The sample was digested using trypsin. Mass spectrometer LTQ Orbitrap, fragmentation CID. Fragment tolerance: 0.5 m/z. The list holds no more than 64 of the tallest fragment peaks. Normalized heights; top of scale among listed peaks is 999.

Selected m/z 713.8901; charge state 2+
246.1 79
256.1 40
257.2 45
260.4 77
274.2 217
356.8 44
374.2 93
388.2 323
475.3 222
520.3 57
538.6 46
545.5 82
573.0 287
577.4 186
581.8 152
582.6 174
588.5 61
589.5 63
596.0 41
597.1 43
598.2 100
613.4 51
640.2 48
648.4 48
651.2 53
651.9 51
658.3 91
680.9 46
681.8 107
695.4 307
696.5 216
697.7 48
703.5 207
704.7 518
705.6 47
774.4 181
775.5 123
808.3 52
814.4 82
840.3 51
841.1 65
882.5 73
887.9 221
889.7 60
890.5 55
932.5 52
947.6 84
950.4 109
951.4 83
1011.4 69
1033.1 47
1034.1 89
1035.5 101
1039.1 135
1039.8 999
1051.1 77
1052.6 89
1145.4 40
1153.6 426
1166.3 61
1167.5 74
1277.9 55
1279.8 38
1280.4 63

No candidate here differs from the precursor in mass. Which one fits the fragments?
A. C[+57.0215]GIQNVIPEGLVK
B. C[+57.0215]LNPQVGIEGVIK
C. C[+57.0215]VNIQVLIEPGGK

Answer B: C[+57.0215]LNPQVGIEGVIK.

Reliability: 99%
Explained peaks: [(246.1, "a_2"), (256.1, "b_2-H2O"), (260.4, "y_2"), (274.2, "b_2"), (388.2, "b_3"), (520.3, "y_10^2+"), (545.5, "y_5"), (577.4, "y_11^2+"), (613.4, "b_5"), (658.3, "y_6"), (695.4, "b_6-NH3"), (704.7, "prec-H2O^2+"), (814.4, "y_8"), (882.5, "b_8"), (1011.4, "b_9"), (1039.8, "y_10"), (1153.6, "y_11"), (1167.5, "b_11")]